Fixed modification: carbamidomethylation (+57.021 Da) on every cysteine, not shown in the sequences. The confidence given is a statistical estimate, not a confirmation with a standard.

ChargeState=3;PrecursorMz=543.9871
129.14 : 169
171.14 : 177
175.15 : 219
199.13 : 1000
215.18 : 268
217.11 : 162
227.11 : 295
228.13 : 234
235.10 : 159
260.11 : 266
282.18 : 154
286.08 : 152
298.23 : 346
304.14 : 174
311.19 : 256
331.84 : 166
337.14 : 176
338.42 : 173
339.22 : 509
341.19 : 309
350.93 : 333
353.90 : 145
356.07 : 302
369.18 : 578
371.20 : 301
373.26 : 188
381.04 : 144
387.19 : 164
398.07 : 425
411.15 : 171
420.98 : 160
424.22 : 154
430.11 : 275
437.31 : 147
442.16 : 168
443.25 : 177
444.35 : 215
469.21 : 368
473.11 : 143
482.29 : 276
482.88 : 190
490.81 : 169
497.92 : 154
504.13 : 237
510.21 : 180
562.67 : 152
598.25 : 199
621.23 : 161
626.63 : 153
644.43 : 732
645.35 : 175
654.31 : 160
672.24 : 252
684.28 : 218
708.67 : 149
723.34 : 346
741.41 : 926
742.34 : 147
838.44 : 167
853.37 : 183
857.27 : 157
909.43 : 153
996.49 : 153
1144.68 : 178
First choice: IIIEFSDAPTVAILK (very strong)
Molecular formula: C77H128N16O22
Calculated monoisotopic mass: 1628.9389 Da
Precursor mass error: +0.3 ppm
Intensity explained: 30%
Cleavages seen: 7 of 14
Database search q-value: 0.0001
Source protein: Bifunctional purine biosynthesis protein PurH (purH, Q116T4)
Residues: 266-280
Peak annotations: a2 at 199.13, b2 at 227.11, y2 at 260.11, y7++ at 371.20, y3 at 373.26, y4 at 444.35, b4 at 469.21, b5-H2O at 598.25, y6 at 644.43, y6 iso1 at 645.35, y7 at 741.41, y10-H2O at 996.49

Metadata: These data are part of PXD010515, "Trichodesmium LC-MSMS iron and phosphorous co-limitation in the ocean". Taxon: Trichodesmium erythraeum IMS101. Protein digestion was performed with trypsin. Instrument | Orbitrap Fusion. Fragment masses are of low resolution, good to about 0.5 m/z.